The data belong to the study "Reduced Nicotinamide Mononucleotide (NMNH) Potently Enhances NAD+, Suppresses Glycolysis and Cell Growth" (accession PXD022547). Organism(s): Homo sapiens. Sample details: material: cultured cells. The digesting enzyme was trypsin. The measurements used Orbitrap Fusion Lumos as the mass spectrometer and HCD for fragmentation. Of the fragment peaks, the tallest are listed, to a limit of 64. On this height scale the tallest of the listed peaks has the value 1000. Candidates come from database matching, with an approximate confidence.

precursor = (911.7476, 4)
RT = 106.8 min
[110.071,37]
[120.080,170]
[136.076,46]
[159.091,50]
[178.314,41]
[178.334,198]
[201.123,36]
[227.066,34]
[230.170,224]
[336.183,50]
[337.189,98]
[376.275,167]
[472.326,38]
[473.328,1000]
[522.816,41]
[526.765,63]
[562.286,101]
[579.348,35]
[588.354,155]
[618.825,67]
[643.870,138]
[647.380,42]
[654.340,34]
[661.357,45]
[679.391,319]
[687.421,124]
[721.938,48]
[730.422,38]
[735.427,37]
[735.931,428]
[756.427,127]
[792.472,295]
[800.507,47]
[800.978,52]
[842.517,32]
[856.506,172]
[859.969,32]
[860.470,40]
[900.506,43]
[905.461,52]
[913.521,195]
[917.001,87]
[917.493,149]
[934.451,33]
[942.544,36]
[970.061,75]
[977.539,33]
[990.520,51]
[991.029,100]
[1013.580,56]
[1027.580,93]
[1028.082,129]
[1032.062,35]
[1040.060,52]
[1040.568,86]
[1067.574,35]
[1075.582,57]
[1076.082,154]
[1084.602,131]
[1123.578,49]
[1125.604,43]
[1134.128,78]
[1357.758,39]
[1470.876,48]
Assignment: [TMT6plex]-EAQK[TMT6plex]ELEALIQNLDNVVEDSM[Oxidation]LVDPK[TMT6plex]
Estimated confidence: confident, 99%
Calculated monoisotopic mass: 3642.9635 Da
Bond coverage: 17 of 25
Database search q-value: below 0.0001
Protein match: Vigilin (HDLBP, Q00341)
Measured neutral mass: 3642.961 Da
Peaks accounted for: y1 = 376.275; y2 = 473.328; y3 = 588.354; y4 = 687.421; y5 = 800.507; b5 2+ = 522.816; b6 2+ = 579.348; b7 2+ = 643.870; b8 = 1357.758; b8 2+ = 679.391; b9 = 1470.876; b9 2+ = 735.931; b10 2+ = 792.472; b11 2+ = 856.506; b12 2+ = 913.521; b13 2+ = 970.061; b14 2+ = 1027.580; b15 2+ = 1084.602; b16 2+ = 1134.128; b15-H2O 2+ = 1075.582; b15-NH3 2+ = 1076.082; b16-NH3 2+ = 1125.604; cleaved tag = 230.170; b14 2+ isotope = 1028.082